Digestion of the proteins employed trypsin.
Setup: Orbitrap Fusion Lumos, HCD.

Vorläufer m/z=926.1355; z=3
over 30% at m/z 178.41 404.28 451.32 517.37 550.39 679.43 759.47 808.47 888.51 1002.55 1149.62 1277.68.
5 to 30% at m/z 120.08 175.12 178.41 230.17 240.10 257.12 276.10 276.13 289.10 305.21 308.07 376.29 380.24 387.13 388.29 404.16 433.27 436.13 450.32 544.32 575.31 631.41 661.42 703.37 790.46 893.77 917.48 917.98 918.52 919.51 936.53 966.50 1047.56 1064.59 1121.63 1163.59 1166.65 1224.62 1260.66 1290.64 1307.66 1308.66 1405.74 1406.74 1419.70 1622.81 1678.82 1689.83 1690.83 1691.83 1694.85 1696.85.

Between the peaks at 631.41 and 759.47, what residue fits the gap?
Taking the difference yields 128.06, in agreement with glutamine (Q), residue mass 128.06.

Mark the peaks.
y1 (451.32) | y2 (550.39) | y3 (679.43) | y4 (808.47) | y5 (936.53) | y6 (1064.59) | y7 (1224.62) | b1 (404.28) | b2 (517.37) | b3 (631.41) | b4 (759.47) | b5 (888.51) | b6 (1002.55) | b7 (1149.62) | b8 (1277.68) | b9 (1405.74) | y3-H2O (661.42) | y4-H2O (790.46) | y5-H2O (918.52) | y5-NH3 (919.51) | y6-NH3 (1047.56) | y8-CH4SO (1307.66) | b8-NH3 (1260.66) | a1 (376.29) | a7 (1121.63) | internal QQ (257.12) | internal QM(+15.99) (276.10) | internal FQ (276.13) | internal C(+57.02)Q (289.10) | internal M(+15.99)C(+57.02) (308.07) | internal QQM(+15.99) (404.16) | internal QM(+15.99)C(+57.02) (436.13) | immonium F (120.08) | intact tag (305.21) | y8-CH4SO iso1 (1308.66) | b9 iso1 (1406.74)

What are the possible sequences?
(+304.21)-VINQENFQQM(+15.99)C(+57.02)QQEEVK(+304.21)
Assignment confidence: 99%
Other candidates: none in contention